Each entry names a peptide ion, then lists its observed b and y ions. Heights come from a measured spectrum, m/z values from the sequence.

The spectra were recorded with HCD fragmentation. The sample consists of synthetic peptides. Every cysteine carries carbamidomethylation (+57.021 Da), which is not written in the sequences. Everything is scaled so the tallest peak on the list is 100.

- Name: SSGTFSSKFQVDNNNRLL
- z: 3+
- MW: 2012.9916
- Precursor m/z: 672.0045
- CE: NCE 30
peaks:
132.102, 30 y1
175.071, 66 b2
232.093, 11 b3
245.186, 10 y2
333.140, 31 b4
401.287, 8 y3
465.222, 4 b9^2
479.259, 4 y8^2
480.209, 8 b5
515.330, 20 y4
629.373, 29 y5
680.870, 28 y11^2
724.386, 35 y12^2
743.416, 77 y6
767.902, 84 y13^2
782.368, 5 b8
841.436, 90 y14^2
858.443, 100 y7
885.414, 8 b16^2
891.960, 25 y15^2
920.471, 57 y16^2
929.436, 7 b9
957.511, 55 y8
963.987, 7 y17^2
1057.495, 10 b10
1085.570, 36 y9
1232.638, 39 y10
1360.733, 4 y11
$$$$

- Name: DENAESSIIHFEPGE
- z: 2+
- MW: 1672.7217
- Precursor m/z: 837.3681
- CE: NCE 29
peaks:
148.060, 16 y1
205.082, 8 y2
245.077, 23 b2
302.135, 100 y3
359.120, 31 b3
430.157, 18 b4
431.177, 4 y4
559.199, 6 b5
646.231, 3 b6
715.305, 12 y6
941.473, 6 y8
1028.505, 7 y9
1096.491, 5 b10
1115.537, 14 y10
1244.579, 12 y11
1315.616, 3 y12
1372.602, 15 b12
$$$$

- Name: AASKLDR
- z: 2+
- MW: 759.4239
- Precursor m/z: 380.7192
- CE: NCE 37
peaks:
143.081, 28 b2
175.119, 79 y1
230.114, 3 b3
266.166, 9 y4^2
290.146, 21 y2
309.682, 17 y5^2
345.201, 6 y6^2
403.230, 100 y3
471.293, 2 b5
531.325, 31 y4
618.357, 60 y5
689.394, 11 y6
$$$$

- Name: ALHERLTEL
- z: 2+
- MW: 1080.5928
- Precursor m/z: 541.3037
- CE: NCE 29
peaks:
132.102, 14 y1
185.128, 7 b2
304.169, 6 b5^2
322.187, 11 b3
411.235, 11 b7^2
449.243, 100 y7^2
475.756, 32 b8^2
505.785, 10 y8^2
631.377, 6 y5
720.415, 4 b6
760.420, 27 y6
821.463, 7 b7
897.479, 27 y7
950.505, 9 b8
$$$$

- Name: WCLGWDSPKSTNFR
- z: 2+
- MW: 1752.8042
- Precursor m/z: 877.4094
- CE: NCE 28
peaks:
347.117, 88 b2
460.201, 25 b3
517.223, 25 b4
537.278, 12 y4
624.310, 38 y5
647.812, 38 y11^2
704.354, 100 y12^2
784.370, 75 y13^2
818.329, 25 b6
849.458, 75 y7
936.490, 100 y8
1051.517, 88 y9
1237.596, 38 y10
1294.617, 88 y11
1407.702, 62 y12
$$$$

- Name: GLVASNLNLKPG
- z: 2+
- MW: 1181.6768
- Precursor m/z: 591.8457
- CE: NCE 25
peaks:
171.113, 29 b2
173.092, 100 y2
270.181, 43 b3
301.187, 40 y3
341.218, 15 b4
414.271, 5 y4
428.250, 5 b5
457.259, 4 y9^2
506.793, 18 y10^2
528.314, 16 y5
542.293, 8 b6
641.398, 9 y6
655.377, 9 b7
755.441, 16 y7
769.420, 6 b8
842.473, 52 y8
882.504, 36 b9
913.510, 84 y9
1010.599, 19 b10
1012.579, 21 y10
$$$$

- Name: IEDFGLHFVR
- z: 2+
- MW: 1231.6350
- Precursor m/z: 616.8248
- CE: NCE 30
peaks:
175.119, 15 y1
243.134, 35 b2
274.187, 9 y2
336.203, 2 y5^2
358.161, 34 b3
364.714, 10 y6^2
421.256, 25 y3
438.248, 37 y7^2
495.761, 44 y8^2
505.229, 1 b4
558.315, 50 y4
560.283, 43 y9^2
562.251, 7 b5
671.399, 14 y5
675.335, 3 b6
728.420, 59 y6
812.394, 6 b7
875.489, 38 y7
959.462, 4 b8
990.516, 100 y8
1058.531, 4 b9
1119.558, 40 y9
$$$$